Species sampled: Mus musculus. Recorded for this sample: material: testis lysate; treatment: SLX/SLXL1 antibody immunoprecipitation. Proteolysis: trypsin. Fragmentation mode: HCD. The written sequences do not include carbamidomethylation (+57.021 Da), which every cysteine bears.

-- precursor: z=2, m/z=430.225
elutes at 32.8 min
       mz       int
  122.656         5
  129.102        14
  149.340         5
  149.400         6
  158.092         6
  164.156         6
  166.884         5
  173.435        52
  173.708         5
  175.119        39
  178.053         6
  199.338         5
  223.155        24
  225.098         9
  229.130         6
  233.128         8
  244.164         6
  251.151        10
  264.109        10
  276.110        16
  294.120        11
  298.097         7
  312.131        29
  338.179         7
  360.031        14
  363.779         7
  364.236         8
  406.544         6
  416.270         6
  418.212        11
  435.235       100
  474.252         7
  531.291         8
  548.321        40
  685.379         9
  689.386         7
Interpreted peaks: 175.119 = y1 +R, 338.179 = y2 +Y, 435.235 = y3 +P, 548.321 = y4 +I, 685.379 = y5 +H, 312.131 = b3 +SSH, 158.092 = y1-NH3, 418.212 = y3-NH3, 531.291 = y4-NH3, 294.120 = b3-H2O, 223.155 = internal HI-CO, 225.098 = internal SH, 251.151 = internal HI
Best hit: SSHIPYR, probability 99%
Modifications: none | Calculated mass: 858.4348 Da | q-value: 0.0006 | Protein match: Kinesin-like protein KIF27 (Kif27, Q7M6Z4) | Position in protein: 288-294